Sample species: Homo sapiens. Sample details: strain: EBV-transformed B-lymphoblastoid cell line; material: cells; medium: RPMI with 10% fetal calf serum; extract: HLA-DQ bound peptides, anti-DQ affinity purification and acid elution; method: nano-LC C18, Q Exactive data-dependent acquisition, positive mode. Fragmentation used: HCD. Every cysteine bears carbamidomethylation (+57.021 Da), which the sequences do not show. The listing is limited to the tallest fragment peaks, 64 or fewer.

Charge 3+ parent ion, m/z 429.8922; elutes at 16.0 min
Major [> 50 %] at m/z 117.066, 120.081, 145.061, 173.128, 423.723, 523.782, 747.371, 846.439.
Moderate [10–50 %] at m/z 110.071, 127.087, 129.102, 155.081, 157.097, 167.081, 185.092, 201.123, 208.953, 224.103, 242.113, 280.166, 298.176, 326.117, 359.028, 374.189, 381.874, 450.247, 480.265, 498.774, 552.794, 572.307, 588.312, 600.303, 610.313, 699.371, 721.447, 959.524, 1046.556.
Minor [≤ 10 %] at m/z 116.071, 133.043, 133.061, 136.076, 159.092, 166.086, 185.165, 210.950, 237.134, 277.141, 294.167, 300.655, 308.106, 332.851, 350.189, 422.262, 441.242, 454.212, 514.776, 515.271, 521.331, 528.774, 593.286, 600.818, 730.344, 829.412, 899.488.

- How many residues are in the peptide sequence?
  Its length is 11 residues.

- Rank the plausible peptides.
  {"SGPSIVHRKCF": "confident"}

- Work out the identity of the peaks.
  110.071 is H immonium; 117.066 is a2; 120.081 is F immonium; 127.087 is int. GP-28; 133.043 is C(cam) immonium; 145.061 is b2; 155.081 is int. GP; 157.097 is int. PS-28; 166.086 is y1; 167.081 is int. PS-18; 173.128 is int. SI-28; 185.092 is int. PS; 201.123 is int. SI; 224.103 is b3-18; 237.134 is int. VH; 242.113 is b3; 280.166 is int. PSI-18; 294.167 is int. HR; 298.176 is int. PSI; 308.106 is y2-18; 326.117 is y2; 374.189 is y5^2+; 381.874 is y9^3+; 422.262 is int. HRK; 423.723 is y6^2+; 454.212 is y3; 480.265 is y7^2+; 514.776 is y8-18^2+; 515.271 is y8-17^2+; 521.331 is int. VHRK; 523.782 is y8^2+; 552.794 is b10-18^2+; 572.307 is y9^2+; 593.286 is y4-17; 600.818 is y10^2+; 610.313 is y4; 730.344 is y5-17; 747.371 is y5; 829.412 is y6-17; 846.439 is y6; 959.524 is y7; 1046.556 is y8